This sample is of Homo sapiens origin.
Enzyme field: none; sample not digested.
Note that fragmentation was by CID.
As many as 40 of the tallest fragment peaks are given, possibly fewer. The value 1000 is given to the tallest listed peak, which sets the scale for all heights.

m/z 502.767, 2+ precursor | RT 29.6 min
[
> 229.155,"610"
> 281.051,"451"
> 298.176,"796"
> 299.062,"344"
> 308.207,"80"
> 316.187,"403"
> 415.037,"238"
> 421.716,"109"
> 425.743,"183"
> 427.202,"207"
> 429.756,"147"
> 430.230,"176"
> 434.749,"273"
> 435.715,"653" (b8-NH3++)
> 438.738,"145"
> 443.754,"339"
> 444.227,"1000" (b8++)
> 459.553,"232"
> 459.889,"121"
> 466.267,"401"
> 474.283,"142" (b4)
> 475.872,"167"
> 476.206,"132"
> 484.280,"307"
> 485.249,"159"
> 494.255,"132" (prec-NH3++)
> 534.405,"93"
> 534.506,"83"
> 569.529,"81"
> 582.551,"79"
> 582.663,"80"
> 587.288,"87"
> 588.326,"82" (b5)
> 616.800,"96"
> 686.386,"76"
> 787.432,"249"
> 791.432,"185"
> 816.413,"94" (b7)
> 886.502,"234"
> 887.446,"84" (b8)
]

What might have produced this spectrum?
GRFINNNAV (99%)

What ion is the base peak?
Assignment for m/z 444.227: b8++, i.e. the first 8 residues (GRFINNNA), charge 2+.

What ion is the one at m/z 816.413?
Assignment for m/z 816.413: b7, i.e. the first 7 residues (GRFINNN), charge 1+.

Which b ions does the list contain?
b4, b5, b7 and b8.